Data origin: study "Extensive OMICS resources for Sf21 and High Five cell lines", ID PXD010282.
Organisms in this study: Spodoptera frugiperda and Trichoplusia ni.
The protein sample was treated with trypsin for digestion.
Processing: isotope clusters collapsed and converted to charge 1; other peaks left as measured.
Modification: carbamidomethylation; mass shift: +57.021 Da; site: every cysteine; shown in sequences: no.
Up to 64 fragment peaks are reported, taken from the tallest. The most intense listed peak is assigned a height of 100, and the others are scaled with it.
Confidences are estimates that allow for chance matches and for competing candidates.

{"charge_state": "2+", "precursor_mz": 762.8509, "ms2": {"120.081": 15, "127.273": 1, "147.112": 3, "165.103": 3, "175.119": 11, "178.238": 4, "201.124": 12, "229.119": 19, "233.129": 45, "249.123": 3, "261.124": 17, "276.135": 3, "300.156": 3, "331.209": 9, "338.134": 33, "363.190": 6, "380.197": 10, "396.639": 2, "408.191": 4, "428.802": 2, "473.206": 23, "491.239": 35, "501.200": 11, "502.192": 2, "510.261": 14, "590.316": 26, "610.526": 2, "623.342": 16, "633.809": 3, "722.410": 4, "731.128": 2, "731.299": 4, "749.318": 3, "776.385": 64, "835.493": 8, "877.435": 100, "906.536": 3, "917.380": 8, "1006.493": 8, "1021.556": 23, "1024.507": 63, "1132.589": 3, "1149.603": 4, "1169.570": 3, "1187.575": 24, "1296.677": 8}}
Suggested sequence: (-17.03)-QEPYFTWVCGVR (prob. 99%)
Molecular formula: C71H97N17O19S | Monoisotopic mass: 1523.6867 Da | Intensity explained: 76% | Measured neutral mass: 1523.687 Da
Annotated peaks:
- y1, 175.119
- y3, 331.209
- y4, 491.239
- y5, 590.316
- y6, 776.385
- y7, 877.435
- y8, 1024.507
- y9, 1187.575
- b3, 338.134
- b4, 501.200
- b6, 749.318
- y8-H2O, 1006.493
- y9-H2O, 1169.570
- y10-H2O²⁺, 633.809
- b6-H2O, 731.299
- b7-H2O, 917.380
- a4, 473.206
- int. PY-CO, 233.129
- int. FT, 249.123
- int. PY, 261.124
- int. PYF, 408.191
- Imm-F, 120.081